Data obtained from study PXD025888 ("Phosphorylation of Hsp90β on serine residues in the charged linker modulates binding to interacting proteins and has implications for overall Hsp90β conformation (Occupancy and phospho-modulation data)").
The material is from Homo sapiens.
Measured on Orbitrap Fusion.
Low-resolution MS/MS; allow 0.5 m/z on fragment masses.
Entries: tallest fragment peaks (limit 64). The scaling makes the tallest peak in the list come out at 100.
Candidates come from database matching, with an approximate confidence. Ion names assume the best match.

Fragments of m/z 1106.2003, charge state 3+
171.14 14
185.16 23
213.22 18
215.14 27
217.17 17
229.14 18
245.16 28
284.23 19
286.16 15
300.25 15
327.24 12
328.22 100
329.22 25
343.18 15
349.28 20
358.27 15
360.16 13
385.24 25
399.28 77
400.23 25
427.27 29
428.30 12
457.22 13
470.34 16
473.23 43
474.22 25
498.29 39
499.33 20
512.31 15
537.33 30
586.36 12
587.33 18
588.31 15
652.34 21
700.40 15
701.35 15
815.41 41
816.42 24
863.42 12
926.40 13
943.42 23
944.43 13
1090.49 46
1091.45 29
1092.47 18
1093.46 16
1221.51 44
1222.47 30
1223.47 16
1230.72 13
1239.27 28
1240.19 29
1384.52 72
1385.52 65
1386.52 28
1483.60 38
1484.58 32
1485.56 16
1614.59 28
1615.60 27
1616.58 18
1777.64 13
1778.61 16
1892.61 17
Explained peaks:
* 349.28 = y3
* 537.33 = y5
* 652.34 = y6
* 815.41 = y7
* 943.42 = y8
* 1090.49 = y9
* 1221.51 = y10
* 1384.52 = y11
* 1483.60 = y12
* 1614.59 = y13
* 1777.64 = y14
* 1239.27 = y20²⁺
* 215.14 = b2
* 328.22 = b3
* 427.27 = b4
* 498.29 = b5
* 926.40 = y8-NH3
* 300.25 = a3
* 399.28 = a4
* 470.34 = a5
* 816.42 = y7+i
* 944.43 = y8+i
* 1091.45 = y9+i
* 1222.47 = y10+i
* 1385.52 = y11+i
* 1484.58 = y12+i
* 1615.60 = y13+i
* 1778.61 = y14+i
Shortlist:
  VDIVAINDPFIDLNYMVYMFQYDSTHGK[Label:13C(6)15N(2)] (0.99)
Chemical formula: C146[13C]6H222N32[15N]2O45S2
Matched intensity: 59%
Bonds covered: 16 of 27
From protein: Glyceraldehyde-3-phosphate dehydrogenase (GAPDH, P04406)
Taxon: Homo sapiens
Measured neutral mass: 3315.579 Da